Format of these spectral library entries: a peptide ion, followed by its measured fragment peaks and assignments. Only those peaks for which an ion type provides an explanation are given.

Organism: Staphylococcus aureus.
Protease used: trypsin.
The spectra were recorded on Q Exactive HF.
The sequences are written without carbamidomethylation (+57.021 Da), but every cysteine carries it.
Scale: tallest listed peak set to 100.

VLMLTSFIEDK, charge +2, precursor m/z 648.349
104.0533 19 [imm. M]
120.0810 18 [imm. F]
129.1024 9 [y1-H2O]
130.0863 5 [y1-NH3]
147.1129 10 [y1]
171.0765 3 [TS-H2O internal]
185.1650 100 [a2]
187.1444 2 [LT-CO internal]
189.0871 2 [TS internal]
197.1284 3 [LT-H2O internal]
207.1131 5 [SF-CO internal]
213.1599 75 [b2]
215.1391 6 [LT internal]
217.1371 32 [LM-CO internal]
233.1650 7 [FI-CO internal]
235.1079 9 [SF internal]
243.1342 4 [IE internal]
244.1286 3 [y2-H2O]
245.1320 15 [LM internal]
261.1601 5 [FI internal]
262.1399 21 [y2]
318.1448 18 [TSF-H2O internal]
328.1691 5 [MLT-H2O internal]
336.1554 11 [TSF internal]
344.2003 9 [b3]
346.1790 4 [MLT internal]
348.1924 4 [SFI internal]
358.1609 4 [IED internal]
373.1718 23 [y3-H2O]
390.2024 2 [FIE internal]
391.1823 17 [y3]
449.2389 8 [LTSF internal]
477.2329 2 [SFIE internal]
504.2662 18 [y4]
505.2283 2 [FIED internal]
651.3345 10 [y5]
738.3672 14 [y6]
821.4017 2 [y7-H2O]
839.4150 27 [y7]
934.4905 3 [y8-H2O]
952.4988 15 [y8]
1083.5383 12 [y9]
Estimated confidence: 99%

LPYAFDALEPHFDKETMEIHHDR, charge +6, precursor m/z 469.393
211.1445 33 [b2]
282.6356 30 [y4(2+)]
290.1459 28 [y2]
332.1608 100 [PYA internal]
356.1967 24 [b3-H2O]
374.2078 33 [b3]
417.2492 24 [a4]
427.2053 99 [y3]
445.2448 76 [b4]
497.2139 14 [PHFD internal]
520.2418 17 [FDKE internal]
564.2646 96 [y4]
677.3488 51 [y5]
779.3622 15 [y12(2+)]
806.3915 47 [y6]
937.4311 28 [y7]
1038.4803 38 [y8]
1167.5249 19 [y9]
Estimated confidence: 99%

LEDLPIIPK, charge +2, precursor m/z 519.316
84.0449 4 [imm. E-H2O]
84.0814 8 [imm. K-NH3]
86.0970 100 [imm. L/I]
102.0554 7 [imm. E]
129.1025 10 [y1-H2O]
130.0865 4 [y1-NH3]
147.1129 10 [y1]
215.1391 26 [a2]
226.1550 5 [y2-H2O]
243.1341 11 [b2]
244.1656 30 [y2]
324.2279 10 [LPI internal]
326.1710 13 [DLP internal]
357.2496 5 [y3]
358.1607 13 [b3]
439.2553 9 [DLPI internal]
455.2155 2 [EDLP internal]
567.3866 5 [y5]
568.2989 3 [b5]
Estimated confidence: 99%